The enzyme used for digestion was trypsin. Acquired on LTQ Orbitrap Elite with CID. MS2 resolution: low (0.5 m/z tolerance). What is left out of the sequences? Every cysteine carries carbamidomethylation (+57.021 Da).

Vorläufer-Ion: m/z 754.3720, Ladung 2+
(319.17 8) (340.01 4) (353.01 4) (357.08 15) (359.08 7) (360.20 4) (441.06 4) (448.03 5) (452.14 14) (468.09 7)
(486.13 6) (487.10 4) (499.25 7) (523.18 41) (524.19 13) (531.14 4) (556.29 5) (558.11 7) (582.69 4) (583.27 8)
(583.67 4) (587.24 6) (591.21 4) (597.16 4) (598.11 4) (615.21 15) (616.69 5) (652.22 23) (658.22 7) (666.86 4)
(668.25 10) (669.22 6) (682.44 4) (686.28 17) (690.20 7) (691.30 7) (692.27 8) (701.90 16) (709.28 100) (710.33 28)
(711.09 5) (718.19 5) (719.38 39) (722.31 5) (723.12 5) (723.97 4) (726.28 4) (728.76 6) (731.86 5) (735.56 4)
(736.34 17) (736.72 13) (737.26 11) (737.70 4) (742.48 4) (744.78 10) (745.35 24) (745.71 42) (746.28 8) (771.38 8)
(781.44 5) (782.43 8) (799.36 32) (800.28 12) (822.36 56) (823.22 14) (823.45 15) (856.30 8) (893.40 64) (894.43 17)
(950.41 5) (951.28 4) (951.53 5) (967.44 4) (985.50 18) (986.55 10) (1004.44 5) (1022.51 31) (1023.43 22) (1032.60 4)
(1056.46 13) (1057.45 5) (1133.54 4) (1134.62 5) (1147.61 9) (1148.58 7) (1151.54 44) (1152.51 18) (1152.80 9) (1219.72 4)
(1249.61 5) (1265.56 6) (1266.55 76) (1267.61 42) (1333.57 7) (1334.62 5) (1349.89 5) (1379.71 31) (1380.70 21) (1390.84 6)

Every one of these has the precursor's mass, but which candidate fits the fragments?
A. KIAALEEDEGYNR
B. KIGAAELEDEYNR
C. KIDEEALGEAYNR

KIDEEALGEAYNR, labeled C. Matched fragment ions of the b and y series: 9 for A, 9 for B and 22 for C.

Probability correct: 0.99
Peak labels: b3+ at 357.08 | y3+ at 452.14 | b4+ at 486.13 | y4+ at 523.18 | y4+ M+1 at 524.19 | a5+ at 587.24 | b5-H2O+ at 597.16 | b5+ at 615.21 | y5+ at 652.22 | b6-H2O+ at 668.25 | b6+ at 686.28 | y6-H2O+ at 691.30 | y6-NH3+ at 692.27 | y6+ at 709.28 | y6+ M+1 at 710.33 | parent-H2O++ at 745.71 | a7+ at 771.38 | b7-H2O+ at 781.44 | b7-NH3+ at 782.43 | b7+ at 799.36 | b7+ M+1 at 800.28 | y7+ at 822.36 | y7+ M+1 at 823.22 | b8+ at 856.30 | y8+ at 893.40 | y8+ M+1 at 894.43 | b9-H2O+ at 967.44 | b9+ at 985.50 | b9+ M+1 at 986.55 | y9-H2O+ at 1004.44 | y9+ at 1022.51 | y9+ M+1 at 1023.43 | b10+ at 1056.46 | b10+ M+1 at 1057.45 | y10-H2O+ at 1133.54 | y10+ at 1151.54 | y10+ M+1 at 1152.51 | y11+ at 1266.55 | y11+ M+1 at 1267.61 | b12+ at 1333.57 | b12+ M+1 at 1334.62 | y12+ at 1379.71 | y12+ M+1 at 1380.70